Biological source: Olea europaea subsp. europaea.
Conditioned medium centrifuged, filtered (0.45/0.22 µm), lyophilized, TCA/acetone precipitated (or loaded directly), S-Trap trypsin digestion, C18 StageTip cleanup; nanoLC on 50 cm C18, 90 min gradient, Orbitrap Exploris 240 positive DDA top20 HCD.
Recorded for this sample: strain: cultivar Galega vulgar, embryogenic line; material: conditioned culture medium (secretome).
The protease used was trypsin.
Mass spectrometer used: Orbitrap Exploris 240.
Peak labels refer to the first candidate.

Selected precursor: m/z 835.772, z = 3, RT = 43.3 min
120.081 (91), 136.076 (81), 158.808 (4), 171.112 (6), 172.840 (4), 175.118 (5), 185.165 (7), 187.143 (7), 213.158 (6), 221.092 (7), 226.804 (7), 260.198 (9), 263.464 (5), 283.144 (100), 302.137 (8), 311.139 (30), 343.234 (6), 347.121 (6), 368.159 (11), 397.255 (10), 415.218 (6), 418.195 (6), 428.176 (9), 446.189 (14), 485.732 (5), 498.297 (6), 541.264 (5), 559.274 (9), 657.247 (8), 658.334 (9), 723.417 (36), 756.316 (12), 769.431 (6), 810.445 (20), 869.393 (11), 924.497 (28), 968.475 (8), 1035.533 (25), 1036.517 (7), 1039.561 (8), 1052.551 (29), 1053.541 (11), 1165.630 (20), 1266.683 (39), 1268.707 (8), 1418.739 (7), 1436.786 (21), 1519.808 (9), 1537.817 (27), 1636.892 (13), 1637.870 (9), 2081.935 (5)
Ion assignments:
  260.20 y2 +LK
  397.26 y3 +H
  498.30 y4 +T
  723.42 y6 +PQ
  810.45 y7 +S
  924.50 y8 +N
  1052.55 y9 +Q
  1165.63 y10 +I
  1266.68 y11 +T
  1436.79 y13 +GI
  1537.82 y14 +T
  769.43 y14++
  1636.89 y15 +V
  311.14 b2 +FY
  368.16 b3 +G
  657.25 b6 +SSD
  756.32 b7 +V
  869.39 b8 +I
  968.48 b9 +V
  1035.53 y9-NH3
  1519.81 y14-H2O
  283.14 a2
  171.11 int(GI)
  185.17 int(VI-CO)
  213.16 int(VI)
  221.09 int(YG)
  347.12 int(GSSD)
  415.22 int(SDVI)
  120.08 immonium F
  136.08 immonium Y
Proposed peptide: FYGSSDVIVTGITIQNSPQTHLK
Probability correct: 99%
Mods: none; Monoisotopic mass: 2504.2911 Da; Share of listed intensity explained: 81%; Taxon: Olea europaea; Measured neutral mass: 2504.294 Da; Order not shown by the fragments: F1-Y2, S4-D6, G11-I12, P18-Q19, L22-K23